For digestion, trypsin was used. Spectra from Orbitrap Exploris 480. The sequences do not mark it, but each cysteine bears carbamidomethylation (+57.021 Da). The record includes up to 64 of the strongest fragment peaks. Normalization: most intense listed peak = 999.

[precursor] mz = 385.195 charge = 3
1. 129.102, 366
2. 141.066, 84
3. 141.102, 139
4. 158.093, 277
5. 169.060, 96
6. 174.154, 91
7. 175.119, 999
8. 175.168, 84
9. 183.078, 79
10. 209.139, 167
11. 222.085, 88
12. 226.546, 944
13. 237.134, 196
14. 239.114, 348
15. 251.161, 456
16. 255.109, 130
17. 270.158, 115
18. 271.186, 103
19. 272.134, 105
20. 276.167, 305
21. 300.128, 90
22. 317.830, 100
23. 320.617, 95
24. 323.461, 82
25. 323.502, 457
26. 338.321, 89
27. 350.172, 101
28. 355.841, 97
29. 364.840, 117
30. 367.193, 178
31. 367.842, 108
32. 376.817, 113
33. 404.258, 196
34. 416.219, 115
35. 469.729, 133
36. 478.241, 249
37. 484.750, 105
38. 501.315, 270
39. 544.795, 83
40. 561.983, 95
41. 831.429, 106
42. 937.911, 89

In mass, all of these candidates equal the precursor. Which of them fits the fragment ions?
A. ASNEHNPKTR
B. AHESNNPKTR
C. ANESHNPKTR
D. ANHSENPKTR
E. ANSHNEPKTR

Selected: D, ANHSENPKTR. Matched ions (b and y): 5 for A, 5 for B, 6 for C, 8 for D and 6 for E.

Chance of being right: 0.99
Interpreted peaks: [(158.093, "a2"), (169.060, "b2-NH3"), (175.119, "y1"), (251.161, "y4 2+"), (276.167, "y2"), (323.502, "y8 3+"), (404.258, "y3"), (416.219, "y7 2+"), (484.750, "y8 2+"), (501.315, "y4"), (831.429, "y7")]